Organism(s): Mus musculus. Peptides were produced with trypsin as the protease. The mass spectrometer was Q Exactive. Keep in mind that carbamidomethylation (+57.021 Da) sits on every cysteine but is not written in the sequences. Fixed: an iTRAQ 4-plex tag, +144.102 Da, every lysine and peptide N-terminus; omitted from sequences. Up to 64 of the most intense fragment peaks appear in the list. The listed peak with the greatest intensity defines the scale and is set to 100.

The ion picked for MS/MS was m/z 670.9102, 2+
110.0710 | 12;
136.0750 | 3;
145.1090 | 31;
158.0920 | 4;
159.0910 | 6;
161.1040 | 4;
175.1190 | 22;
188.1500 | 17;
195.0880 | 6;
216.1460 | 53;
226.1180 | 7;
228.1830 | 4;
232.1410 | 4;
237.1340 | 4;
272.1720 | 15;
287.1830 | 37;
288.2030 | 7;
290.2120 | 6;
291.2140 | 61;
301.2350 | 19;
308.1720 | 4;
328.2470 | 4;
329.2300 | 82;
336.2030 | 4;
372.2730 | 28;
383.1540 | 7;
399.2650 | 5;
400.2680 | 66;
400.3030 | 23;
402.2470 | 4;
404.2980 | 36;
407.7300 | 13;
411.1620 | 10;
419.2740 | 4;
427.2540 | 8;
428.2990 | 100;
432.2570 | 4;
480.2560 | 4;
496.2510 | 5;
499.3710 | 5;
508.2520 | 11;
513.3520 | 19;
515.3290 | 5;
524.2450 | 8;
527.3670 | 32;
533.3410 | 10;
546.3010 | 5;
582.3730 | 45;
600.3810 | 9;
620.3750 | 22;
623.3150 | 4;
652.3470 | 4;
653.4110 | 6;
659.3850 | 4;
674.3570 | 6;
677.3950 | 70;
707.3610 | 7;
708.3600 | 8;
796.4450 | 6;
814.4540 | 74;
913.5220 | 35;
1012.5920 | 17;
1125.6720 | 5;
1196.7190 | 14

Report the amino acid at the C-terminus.
The residue is lysine (K).

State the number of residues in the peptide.
10 amino acid residues.

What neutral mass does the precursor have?
Take the m/z, subtract 1.00728, multiply what remains by 2, and you get 1339.806 Da.

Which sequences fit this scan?
1) AIVVHGSELK (99%)

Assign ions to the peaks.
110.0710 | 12 [H immonium];
136.0750 | 3 [n/a];
145.1090 | 31 [cleaved tag];
158.0920 | 4 [n/a];
159.0910 | 6 [n/a];
161.1040 | 4 [n/a];
175.1190 | 22 [n/a];
188.1500 | 17 [a1];
195.0880 | 6 [int HG];
216.1460 | 53 [b1];
226.1180 | 7 [n/a];
228.1830 | 4 [n/a];
232.1410 | 4 [n/a];
237.1340 | 4 [int VH];
272.1720 | 15 [n/a];
287.1830 | 37 [n/a];
288.2030 | 7 [n/a];
290.2120 | 6 [n/a];
291.2140 | 61 [y1];
301.2350 | 19 [a2];
308.1720 | 4 [n/a];
328.2470 | 4 [n/a];
329.2300 | 82 [b2];
336.2030 | 4 [int VVH];
372.2730 | 28 [n/a];
383.1540 | 7 [n/a];
399.2650 | 5 [n/a];
400.2680 | 66 [n/a];
400.3030 | 23 [a3];
402.2470 | 4 [n/a];
404.2980 | 36 [y2];
407.7300 | 13 [y6(2+)];
411.1620 | 10 [int HGSE];
419.2740 | 4 [n/a];
427.2540 | 8 [n/a];
428.2990 | 100 [b3];
432.2570 | 4 [n/a];
480.2560 | 4 [n/a];
496.2510 | 5 [n/a];
499.3710 | 5 [a4];
508.2520 | 11 [n/a];
513.3520 | 19 [n/a];
515.3290 | 5 [y3-H2O];
524.2450 | 8 [n/a];
527.3670 | 32 [b4];
533.3410 | 10 [y3];
546.3010 | 5 [n/a];
582.3730 | 45 [n/a];
600.3810 | 9 [n/a];
620.3750 | 22 [y4];
623.3150 | 4 [n/a];
652.3470 | 4 [n/a];
653.4110 | 6 [n/a];
659.3850 | 4 [y5-H2O];
674.3570 | 6 [n/a];
677.3950 | 70 [y5];
707.3610 | 7 [n/a];
708.3600 | 8 [n/a];
796.4450 | 6 [y6-H2O];
814.4540 | 74 [y6];
913.5220 | 35 [y7];
1012.5920 | 17 [y8];
1125.6720 | 5 [y9];
1196.7190 | 14 [n/a]

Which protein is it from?
Sodium/potassium-transporting ATPase subunit alpha-4 (Atp1a4, Q9WV27), residues 671 to 680.

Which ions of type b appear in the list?
b1, b2, b3 and b4.

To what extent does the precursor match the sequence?
We calculate m/z 670.9106, so the error is -0.7 ppm.

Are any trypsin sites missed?
No missed sites.